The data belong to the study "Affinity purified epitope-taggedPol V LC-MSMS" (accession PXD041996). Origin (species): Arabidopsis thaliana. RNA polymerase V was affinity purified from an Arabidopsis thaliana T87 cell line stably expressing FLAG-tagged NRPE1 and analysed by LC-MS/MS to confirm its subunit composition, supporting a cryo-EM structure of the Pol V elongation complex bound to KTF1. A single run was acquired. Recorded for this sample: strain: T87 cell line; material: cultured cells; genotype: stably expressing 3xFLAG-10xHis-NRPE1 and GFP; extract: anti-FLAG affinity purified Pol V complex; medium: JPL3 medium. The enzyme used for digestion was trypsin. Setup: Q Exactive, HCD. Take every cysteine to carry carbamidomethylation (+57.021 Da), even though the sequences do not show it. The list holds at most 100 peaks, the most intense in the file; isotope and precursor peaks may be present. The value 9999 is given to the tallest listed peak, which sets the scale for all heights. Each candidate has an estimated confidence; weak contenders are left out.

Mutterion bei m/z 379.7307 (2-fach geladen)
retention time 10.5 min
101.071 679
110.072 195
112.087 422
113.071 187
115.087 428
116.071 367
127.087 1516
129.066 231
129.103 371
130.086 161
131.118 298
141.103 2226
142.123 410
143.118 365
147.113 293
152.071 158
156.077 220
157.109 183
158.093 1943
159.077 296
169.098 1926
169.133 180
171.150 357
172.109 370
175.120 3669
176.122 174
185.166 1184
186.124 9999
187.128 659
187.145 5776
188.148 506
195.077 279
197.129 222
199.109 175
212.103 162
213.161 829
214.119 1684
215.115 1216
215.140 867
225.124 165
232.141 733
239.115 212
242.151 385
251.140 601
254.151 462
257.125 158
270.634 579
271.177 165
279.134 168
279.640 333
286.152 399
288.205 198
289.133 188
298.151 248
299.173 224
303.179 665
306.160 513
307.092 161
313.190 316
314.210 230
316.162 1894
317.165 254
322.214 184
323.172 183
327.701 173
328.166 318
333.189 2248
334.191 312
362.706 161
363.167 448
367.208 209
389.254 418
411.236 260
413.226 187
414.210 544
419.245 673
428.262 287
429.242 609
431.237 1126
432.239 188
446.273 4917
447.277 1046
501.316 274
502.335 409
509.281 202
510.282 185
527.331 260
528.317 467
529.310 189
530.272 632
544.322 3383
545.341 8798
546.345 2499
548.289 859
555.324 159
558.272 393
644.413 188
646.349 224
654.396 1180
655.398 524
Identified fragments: y1 (175.120) | y2 (232.141) | y3 (333.189) | y4 (446.273) | y5 (545.341) | y6 (644.413) | b2 (214.119) | b3 (313.190) | y1-H2O (157.109) | y1-NH3 (158.093) | y2-NH3 (215.115) | y3-NH3 (316.162) | y4-H2O (428.262) | y5-H2O (527.331) | y5-NH3 (528.317) | a2 (186.124) | internal-TG (159.077) | internal-VL-CO (185.166) | internal-LT-CO (187.145) | internal-LT-H2O (197.129) | internal-VL (213.161) | internal-LT (215.140) | internal-VLT (314.210) | imm. R-NH3 (112.087) | y1 iso1 (176.122) | a2 iso1 (187.128) | internal-LT-CO iso1 (188.148) | y3-NH3 iso1 (317.165) | y3 iso1 (334.191) | y4 iso1 (447.277) | y5 iso1 (546.345)
First choice: NVVLTGR
Reliability: 99%
Could also be: none
Modified residues: none; Calculated mass: 757.4446 Da; Error: +2.9 ppm; Bond coverage: 6 of 6; Protein: Nucleoside diphosphate kinase 1 (NDK1, P39207); Residues: 79-85; Protein's organism: Arabidopsis thaliana; Precursor neutral mass: 757.447 Da; Order not shown by the fragments: none